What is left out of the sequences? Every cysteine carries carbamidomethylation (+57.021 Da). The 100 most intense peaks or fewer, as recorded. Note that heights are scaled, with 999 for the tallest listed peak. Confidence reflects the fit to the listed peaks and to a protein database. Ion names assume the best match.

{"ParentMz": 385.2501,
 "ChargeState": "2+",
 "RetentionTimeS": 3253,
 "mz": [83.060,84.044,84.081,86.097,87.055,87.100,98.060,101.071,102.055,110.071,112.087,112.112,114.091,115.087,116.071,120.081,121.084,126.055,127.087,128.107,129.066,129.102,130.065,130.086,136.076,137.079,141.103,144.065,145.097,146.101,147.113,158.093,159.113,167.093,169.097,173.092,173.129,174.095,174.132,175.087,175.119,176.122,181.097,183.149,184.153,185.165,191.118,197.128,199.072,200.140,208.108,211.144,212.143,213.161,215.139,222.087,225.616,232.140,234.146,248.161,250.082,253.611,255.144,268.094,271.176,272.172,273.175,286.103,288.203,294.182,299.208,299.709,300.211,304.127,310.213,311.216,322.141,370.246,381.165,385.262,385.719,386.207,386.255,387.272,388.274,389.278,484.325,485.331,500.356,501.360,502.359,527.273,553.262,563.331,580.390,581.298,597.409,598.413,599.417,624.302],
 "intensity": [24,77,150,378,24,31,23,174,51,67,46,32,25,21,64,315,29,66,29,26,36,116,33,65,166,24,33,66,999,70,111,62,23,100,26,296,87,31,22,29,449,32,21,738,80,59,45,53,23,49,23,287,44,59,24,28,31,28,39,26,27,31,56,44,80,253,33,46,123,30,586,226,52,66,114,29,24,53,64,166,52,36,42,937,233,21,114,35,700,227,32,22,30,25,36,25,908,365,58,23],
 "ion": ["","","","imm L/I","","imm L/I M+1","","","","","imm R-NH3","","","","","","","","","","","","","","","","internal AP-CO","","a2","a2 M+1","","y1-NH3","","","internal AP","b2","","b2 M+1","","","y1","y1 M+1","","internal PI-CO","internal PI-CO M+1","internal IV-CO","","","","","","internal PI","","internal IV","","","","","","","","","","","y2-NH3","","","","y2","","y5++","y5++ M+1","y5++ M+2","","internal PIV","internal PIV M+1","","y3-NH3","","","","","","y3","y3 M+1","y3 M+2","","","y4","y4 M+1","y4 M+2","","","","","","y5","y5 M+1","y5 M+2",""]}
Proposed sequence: TAPIVIR
Probability: 0.99
Formula: C35H64N10O9; Precursor error: -0.2 ppm; Precursor neutral mass: 768.486 Da

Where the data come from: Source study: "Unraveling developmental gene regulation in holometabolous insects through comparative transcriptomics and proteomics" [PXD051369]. Organism of origin: Bombyx mori. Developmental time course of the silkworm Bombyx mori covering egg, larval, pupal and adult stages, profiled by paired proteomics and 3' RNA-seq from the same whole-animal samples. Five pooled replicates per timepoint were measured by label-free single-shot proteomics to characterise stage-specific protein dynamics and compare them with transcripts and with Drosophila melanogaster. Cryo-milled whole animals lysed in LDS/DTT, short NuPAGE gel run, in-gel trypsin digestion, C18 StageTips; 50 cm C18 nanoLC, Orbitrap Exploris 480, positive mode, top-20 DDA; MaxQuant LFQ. Sample conditions: material: whole animal; time: egg, freshly laid (white); stage: egg. Proteins were digested with trypsin. Instrument = Orbitrap Exploris 480; fragmentation = HCD.